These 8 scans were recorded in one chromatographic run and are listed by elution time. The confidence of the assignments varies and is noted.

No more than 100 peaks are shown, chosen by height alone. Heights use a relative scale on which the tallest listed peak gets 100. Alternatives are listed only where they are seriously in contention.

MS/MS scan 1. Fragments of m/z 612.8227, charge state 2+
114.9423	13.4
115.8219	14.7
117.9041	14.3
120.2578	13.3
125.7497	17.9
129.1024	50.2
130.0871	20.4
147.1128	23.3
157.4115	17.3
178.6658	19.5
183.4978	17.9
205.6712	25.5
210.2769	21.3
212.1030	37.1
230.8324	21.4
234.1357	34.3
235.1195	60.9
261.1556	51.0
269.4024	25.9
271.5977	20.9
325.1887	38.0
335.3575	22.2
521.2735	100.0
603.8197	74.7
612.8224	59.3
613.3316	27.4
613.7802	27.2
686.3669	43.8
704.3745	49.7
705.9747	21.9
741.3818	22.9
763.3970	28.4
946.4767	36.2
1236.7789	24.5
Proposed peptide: HPNILEPYNK
Assignment confidence: fairly confident, 90%
Bonds covered: 5 of 9 | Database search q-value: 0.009 | Stretches of unproven order: H1-P2, N3-I4, L5-E6, P7-Y8
Marked peaks:
129.1024 → y1-18
130.0871 → y1-17
147.1128 → y1
212.1030 → int(PN)
235.1195 → b2
261.1556 → y2
325.1887 → int(PNI)
521.2735 → y4
603.8197 → parent-18^2
612.8224 → parent^2
686.3669 → b6-18
704.3745 → b6
763.3970 → y6
946.4767 → b8-18

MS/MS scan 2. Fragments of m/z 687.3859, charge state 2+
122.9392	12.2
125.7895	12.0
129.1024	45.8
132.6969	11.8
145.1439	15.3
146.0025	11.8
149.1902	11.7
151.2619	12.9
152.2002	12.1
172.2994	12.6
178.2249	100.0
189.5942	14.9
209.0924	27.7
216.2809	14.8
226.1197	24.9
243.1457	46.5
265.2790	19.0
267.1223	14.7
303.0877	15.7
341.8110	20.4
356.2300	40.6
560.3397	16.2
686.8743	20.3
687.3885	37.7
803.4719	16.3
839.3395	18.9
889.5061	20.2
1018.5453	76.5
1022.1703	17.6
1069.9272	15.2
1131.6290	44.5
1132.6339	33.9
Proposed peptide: NKIESLETNVVK
Assignment confidence: fairly confident, 90%
Bonds covered: 4 of 11 | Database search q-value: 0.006 | Stretches of unproven order: N1-K2, S5-E7, T8-K12
Marked peaks:
129.1024 → y1-18
226.1197 → b2-17
243.1457 → b2
356.2300 → b3
560.3397 → y5
687.3885 → parent^2
889.5061 → y8
1018.5453 → y9
1131.6290 → y10
1132.6339 → y10 isotope

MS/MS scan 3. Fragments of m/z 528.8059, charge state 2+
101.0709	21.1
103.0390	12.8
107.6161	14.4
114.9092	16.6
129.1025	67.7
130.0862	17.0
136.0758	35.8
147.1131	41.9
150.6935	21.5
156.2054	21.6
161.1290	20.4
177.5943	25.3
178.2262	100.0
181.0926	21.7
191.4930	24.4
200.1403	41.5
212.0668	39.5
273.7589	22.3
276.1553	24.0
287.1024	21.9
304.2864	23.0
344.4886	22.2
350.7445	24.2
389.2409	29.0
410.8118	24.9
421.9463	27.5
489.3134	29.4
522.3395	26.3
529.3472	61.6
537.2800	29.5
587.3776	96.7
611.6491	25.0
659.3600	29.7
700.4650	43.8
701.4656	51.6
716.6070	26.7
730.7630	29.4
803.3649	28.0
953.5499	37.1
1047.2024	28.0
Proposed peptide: NNQIVVIEK
Assignment confidence: fairly confident, 90%
Bonds covered: 5 of 8 | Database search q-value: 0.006 | Stretches of unproven order: N1-Q3
Marked peaks:
101.0709 → imm. Q
129.1025 → y1-18
130.0862 → y1-17
147.1131 → y1
212.0668 → b2-17
276.1553 → y2
389.2409 → y3
587.3776 → y5
700.4650 → y6

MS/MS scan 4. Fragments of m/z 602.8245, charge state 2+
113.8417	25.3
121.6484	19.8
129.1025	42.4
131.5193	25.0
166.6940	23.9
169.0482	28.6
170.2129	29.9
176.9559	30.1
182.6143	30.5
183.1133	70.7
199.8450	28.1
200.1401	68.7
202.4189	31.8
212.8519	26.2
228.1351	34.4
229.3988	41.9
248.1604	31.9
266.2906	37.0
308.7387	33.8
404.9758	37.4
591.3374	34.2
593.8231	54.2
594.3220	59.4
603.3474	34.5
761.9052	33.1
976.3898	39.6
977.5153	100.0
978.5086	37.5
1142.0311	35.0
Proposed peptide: QVADSIITETK
Assignment confidence: tentative, 60%
Marked peaks:
129.1025 → y1-18
200.1401 → a2
228.1351 → b2
248.1604 → y2
591.3374 → y5
593.8231 → parent-18^2
594.3220 → parent-17^2
977.5153 → y9

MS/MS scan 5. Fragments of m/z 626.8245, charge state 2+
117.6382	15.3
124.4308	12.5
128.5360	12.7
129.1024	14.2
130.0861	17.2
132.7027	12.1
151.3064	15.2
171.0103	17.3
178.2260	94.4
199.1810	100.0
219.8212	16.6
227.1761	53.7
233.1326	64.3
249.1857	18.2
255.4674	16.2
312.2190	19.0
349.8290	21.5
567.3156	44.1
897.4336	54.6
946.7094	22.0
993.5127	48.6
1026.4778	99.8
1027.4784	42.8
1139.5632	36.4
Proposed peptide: LLETNDYGSLK
Assignment confidence: fairly confident, 90%
Bonds covered: 4 of 10 | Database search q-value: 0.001 | Stretches of unproven order: T4-D6, Y7-K11
Marked peaks:
129.1024 → y1-18
130.0861 → y1-17
199.1810 → a2
227.1761 → b2
567.3156 → y5
897.4336 → y8
1026.4778 → y9
1027.4784 → y9 isotope
1139.5632 → y10

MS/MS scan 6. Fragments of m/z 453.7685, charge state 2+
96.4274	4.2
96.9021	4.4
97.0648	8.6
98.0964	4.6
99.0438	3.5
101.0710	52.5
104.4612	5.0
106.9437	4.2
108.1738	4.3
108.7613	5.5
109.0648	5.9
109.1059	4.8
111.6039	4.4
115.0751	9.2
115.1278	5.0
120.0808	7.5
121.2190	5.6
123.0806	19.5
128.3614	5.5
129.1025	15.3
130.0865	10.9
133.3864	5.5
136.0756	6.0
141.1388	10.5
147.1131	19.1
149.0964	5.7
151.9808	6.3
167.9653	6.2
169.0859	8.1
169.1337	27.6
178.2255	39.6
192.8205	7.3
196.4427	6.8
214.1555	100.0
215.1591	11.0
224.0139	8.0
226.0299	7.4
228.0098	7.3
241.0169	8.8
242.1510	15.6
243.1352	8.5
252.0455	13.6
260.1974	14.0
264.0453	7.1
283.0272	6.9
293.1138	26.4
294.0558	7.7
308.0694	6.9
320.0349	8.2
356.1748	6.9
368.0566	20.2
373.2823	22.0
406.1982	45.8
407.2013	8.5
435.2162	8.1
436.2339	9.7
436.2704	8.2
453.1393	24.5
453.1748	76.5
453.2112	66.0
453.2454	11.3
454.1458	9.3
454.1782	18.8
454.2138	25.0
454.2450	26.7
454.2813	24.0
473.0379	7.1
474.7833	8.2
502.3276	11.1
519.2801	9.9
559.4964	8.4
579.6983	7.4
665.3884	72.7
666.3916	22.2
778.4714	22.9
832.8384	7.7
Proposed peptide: none found

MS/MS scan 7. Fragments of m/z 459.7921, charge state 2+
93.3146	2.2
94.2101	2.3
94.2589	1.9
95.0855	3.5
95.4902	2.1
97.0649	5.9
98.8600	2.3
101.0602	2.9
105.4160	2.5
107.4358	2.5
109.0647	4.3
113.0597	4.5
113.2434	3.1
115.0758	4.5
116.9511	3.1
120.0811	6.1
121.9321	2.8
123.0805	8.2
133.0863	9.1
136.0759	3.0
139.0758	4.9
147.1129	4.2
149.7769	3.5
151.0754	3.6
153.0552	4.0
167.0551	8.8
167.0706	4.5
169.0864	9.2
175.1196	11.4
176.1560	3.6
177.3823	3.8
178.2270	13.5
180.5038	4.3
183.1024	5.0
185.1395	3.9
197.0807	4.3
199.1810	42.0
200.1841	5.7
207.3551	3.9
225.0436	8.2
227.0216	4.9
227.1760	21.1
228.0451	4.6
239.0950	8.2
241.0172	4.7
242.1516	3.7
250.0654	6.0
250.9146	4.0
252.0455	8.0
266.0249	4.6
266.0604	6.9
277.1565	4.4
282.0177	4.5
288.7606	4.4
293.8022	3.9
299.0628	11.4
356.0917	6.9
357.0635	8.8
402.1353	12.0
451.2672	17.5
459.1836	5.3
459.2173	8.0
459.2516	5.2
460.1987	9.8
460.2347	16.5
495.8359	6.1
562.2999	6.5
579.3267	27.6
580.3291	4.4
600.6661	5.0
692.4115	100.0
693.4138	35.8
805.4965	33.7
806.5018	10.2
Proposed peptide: ILLQYIR
Assignment confidence: fairly confident, 85%
Bonds covered: 5 of 6 | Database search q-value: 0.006 | Stretches of unproven order: Y5-I6
Marked peaks:
136.0759 → imm. Y
175.1196 → y1
199.1810 → a2
200.1841 → a2 isotope
227.1760 → b2
242.1516 → int(LQ)
277.1565 → int(YI)
451.2672 → y3
562.2999 → y4-17
579.3267 → y4
580.3291 → y4 isotope
692.4115 → y5
693.4138 → y5 isotope
805.4965 → y6
806.5018 → y6 isotope

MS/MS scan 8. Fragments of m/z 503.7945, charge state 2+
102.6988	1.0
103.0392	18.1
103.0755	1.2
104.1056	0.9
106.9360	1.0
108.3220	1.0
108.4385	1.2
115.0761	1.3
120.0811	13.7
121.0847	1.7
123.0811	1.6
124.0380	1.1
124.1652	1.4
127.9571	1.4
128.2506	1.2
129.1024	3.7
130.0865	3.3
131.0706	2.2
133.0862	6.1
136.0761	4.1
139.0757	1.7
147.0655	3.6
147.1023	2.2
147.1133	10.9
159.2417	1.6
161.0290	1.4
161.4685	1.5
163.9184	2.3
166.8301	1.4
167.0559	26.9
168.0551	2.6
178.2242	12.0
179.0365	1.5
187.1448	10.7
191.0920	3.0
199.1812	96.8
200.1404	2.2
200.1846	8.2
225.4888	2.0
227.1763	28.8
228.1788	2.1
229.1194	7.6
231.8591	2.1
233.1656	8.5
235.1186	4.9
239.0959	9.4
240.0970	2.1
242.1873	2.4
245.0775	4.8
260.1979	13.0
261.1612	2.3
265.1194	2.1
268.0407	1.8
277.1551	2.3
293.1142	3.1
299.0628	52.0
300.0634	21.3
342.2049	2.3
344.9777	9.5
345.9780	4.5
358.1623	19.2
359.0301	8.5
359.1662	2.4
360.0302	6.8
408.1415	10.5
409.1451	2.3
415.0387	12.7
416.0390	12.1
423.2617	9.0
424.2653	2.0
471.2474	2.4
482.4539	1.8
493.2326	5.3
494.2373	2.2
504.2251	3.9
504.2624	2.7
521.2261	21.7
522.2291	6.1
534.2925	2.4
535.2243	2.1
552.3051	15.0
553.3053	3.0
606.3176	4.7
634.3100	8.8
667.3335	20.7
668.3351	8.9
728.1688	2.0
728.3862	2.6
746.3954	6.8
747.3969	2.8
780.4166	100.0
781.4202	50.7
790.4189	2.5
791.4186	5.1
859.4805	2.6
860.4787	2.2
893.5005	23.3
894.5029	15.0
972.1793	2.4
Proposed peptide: IIIDEYIK
Assignment confidence: confident, 99%
Bonds covered: 7 of 7 | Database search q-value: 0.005 | Stretches of unproven order: none
Marked peaks:
129.1024 → y1-18
130.0865 → y1-17
136.0761 → imm. Y
147.1133 → y1
199.1812 → a2
200.1846 → a2 isotope
227.1763 → b2
228.1788 → b2 isotope
229.1194 → int(ID)
242.1873 → y2-18
245.0775 → int(DE)
260.1979 → y2
265.1194 → int(EY-28)
277.1551 → int(YI)
293.1142 → int(EY)
342.2049 → int(IID)
358.1623 → int(IDE)
359.1662 → int(IDE) isotope
408.1415 → int(DEY)
409.1451 → int(DEY) isotope
423.2617 → y3
424.2653 → y3 isotope
471.2474 → int(IIDE)
521.2261 → int(IDEY)
522.2291 → int(IDEY) isotope
534.2925 → y4-18
552.3051 → y4
553.3053 → y4 isotope
667.3335 → y5
668.3351 → y5 isotope
780.4166 → y6
781.4202 → y6 isotope
893.5005 → y7
894.5029 → y7 isotope

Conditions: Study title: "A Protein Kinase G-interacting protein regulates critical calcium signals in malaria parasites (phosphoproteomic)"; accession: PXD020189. The specimen is from Plasmodium berghei ANKA. Proteins separated by SDS-PAGE, 180-220 kDa band excised, in-gel trypsin digestion, TiO2 then Fe-NTA phosphopeptide enrichment; nanoLC C18 90 min gradient, Orbitrap Fusion Lumos DDA with HCD. Sample details: strain: ANKA. The protease used was trypsin. For these measurements the instrument was Orbitrap Fusion Lumos.